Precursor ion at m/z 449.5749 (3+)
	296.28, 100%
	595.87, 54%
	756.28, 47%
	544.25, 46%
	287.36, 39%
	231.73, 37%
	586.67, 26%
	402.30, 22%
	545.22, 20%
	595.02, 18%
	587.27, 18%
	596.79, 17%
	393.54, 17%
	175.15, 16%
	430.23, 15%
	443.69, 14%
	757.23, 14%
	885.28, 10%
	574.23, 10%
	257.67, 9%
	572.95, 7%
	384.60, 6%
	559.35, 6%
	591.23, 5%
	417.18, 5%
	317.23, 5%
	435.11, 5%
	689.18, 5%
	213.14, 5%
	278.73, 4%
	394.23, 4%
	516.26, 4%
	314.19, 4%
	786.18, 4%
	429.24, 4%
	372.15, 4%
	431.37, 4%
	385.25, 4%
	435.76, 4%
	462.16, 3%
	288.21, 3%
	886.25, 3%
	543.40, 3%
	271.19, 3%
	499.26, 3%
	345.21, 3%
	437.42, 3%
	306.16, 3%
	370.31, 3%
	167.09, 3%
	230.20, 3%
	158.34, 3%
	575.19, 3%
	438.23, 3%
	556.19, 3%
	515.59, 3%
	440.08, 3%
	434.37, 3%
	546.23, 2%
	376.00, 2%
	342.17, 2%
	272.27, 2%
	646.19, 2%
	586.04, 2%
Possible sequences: {"[TMT6plex]-SLNPDEMRR": 0.99}
PTMs: a TMT 6/10/11-plex tag on the N-terminus | Chemical formula: C52[13C]4H96N17[15N]O18S | Theoretical neutral mass: 1345.6975 Da | Precursor error: +4.0 ppm | Bond coverage: 6 of 8 | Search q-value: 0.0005 | Order taken from the database: P4-D5, M7-R8
Ion assignments: y(1) (175.15); y(3) (462.16); y(3)++ (231.73); y(4) (591.23); y(4)++ (296.28); b(1) (317.23); b(2) (430.23); b(3) (544.25); b(5) (756.28); b(6) (885.28); b(8)++ (586.67); y(4)-NH3 (574.23); y(6)++ or a(2) (402.30); b(2) isotope (431.37); b(3) isotope (545.22); y(4)-NH3 isotope (575.19); b(5) isotope (757.23); b(6) isotope (886.25)

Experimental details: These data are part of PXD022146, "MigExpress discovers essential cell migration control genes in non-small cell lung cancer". The sample originates from Homo sapiens. Conditions of this sample: material: cultured cells (cell lysate); medium: RPMI with 10% FBS. Proteolysis: trypsin. The peptide ions were fragmented by CID; the mass spectrometer was Orbitrap Fusion Lumos. The fragment scans are low resolution (about ±0.5 m/z).